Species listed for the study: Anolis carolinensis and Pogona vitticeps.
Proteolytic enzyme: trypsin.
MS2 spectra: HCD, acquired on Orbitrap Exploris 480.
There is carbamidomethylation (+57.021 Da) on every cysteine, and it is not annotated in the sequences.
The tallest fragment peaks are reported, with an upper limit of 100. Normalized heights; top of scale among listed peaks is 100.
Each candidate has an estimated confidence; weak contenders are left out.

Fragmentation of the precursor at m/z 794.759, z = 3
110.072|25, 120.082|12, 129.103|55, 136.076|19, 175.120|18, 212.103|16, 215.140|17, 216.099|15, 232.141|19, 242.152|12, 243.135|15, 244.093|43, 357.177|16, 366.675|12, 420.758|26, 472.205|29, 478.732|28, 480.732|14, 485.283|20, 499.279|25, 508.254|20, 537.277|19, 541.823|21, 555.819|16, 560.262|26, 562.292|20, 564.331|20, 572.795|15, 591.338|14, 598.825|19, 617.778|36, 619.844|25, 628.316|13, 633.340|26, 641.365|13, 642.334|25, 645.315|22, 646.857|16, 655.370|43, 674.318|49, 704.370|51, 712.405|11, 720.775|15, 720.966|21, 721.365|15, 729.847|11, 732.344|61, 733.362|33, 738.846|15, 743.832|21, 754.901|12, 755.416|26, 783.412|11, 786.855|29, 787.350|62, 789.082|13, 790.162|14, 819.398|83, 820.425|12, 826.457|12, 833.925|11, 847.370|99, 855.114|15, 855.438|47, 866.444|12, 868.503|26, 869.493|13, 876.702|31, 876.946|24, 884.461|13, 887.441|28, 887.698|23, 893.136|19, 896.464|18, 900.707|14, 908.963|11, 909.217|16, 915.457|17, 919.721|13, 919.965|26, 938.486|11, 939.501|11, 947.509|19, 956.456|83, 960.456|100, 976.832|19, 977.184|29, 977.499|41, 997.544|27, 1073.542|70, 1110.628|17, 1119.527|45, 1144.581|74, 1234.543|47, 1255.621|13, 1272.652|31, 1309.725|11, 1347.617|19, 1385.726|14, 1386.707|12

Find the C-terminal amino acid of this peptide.
R, that is, arginine.

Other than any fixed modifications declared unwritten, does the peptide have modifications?
Nope.

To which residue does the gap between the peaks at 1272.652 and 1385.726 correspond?
A residue mass of 113.084, that of leucine or isoleucine (L/I), matches the observed gap of 113.074.

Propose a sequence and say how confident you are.
RQNKDLIELQALIDSHFEGR (99%)

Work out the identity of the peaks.
| m/z | ion |
|---|---|
| 110.072 | imm(H) |
| 120.082 | imm(F) |
| 175.120 | y1 |
| 232.141 | y2 |
| 366.675 | y6 2+ |
| 480.732 | y8 2+ |
| 499.279 | b8 2+ |
| 508.254 | y4 |
| 537.277 | y9 2+ |
| 555.819 | b9 2+ |
| 572.795 | y10 2+ |
| 619.844 | b10 2+ |
| 628.316 | y11-NH3 2+ |
| 642.334 | b5 |
| 645.315 | y5 |
| 646.857 | b11-NH3 2+ |
| 655.370 | b11 2+ |
| 732.344 | y6 |
| 755.416 | b6 |
| 789.082 | precursor-NH3 3+ |
| 847.370 | y7 |
| 868.503 | b7 |
| 869.493 | b15 2+ |
| 919.965 | y16-NH3 2+ |
| 960.456 | y8 |
| 997.544 | b8 |
| 1073.542 | y9 |
| 1110.628 | b9 |
| 1144.581 | y10 |
| 1255.621 | y11-NH3 |
| 1272.652 | y11 |
| 1309.725 | b11 |
| 1385.726 | y12 |

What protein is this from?
Troponin T, fast skeletal muscle (TNNT3, A0ABM5FL80, Pogona vitticeps), residues 46 to 65.

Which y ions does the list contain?
y1, y2, y4, y5, y6, y7, y8, y9, y10, y11 and y12.

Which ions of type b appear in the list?
b5, b6, b7, b8, b9, b10, b11 and b15.

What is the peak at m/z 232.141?
What appears at m/z 232.141 is y2, namely the last 2 residues (GR), charge 1+.